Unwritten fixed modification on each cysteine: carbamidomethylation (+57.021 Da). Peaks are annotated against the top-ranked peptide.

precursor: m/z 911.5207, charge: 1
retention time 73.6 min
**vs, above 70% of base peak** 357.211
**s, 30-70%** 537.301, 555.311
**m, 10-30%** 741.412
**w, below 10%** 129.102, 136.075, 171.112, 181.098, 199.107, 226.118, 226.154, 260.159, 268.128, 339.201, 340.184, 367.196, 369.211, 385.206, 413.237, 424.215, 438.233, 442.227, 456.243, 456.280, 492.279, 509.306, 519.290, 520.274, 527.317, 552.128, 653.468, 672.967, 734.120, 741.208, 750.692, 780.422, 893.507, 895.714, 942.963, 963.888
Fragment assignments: 171.11 is b2; 181.10 is int. PT-H2O; 199.11 is int. PT; 226.12 is int. PQ; 260.16 is y2; 339.20 is y3-H2O; 357.21 is y3; 369.21 is b4; 385.21 is int. PTSV; 438.23 is b5-H2O; 456.24 is b5; 456.28 is y4; 527.32 is a6; 537.30 is b6-H2O; 555.31 is b6; 741.41 is y7; 780.42 is b8; 893.51 is parent-H2O
Hits: {"GLPTSVPQI": "secure, 99%"}
Monoisotopic mass: 910.5124 Da | Precursor mass error: +1.1 ppm | Explained intensity: 85% | Backbone bonds with an ion: 6 of 8 | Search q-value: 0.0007 | Measured neutral mass: 910.513 Da

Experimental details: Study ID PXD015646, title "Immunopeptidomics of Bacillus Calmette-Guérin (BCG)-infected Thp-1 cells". Sample conditions: organism: Homo sapiens infected with Mycobacterium bovis BCG; strain: THP-1; material: macrophage-like cells (PMA-differentiated); treatment: infection with BCG-GFP; extract: HLA class I-bound peptides (W6/32 immunoprecipitation); fraction: pooled even HPLC fractions. No protease digestion was performed before the peptides were measured. Instrument of acquisition: Orbitrap Fusion Lumos.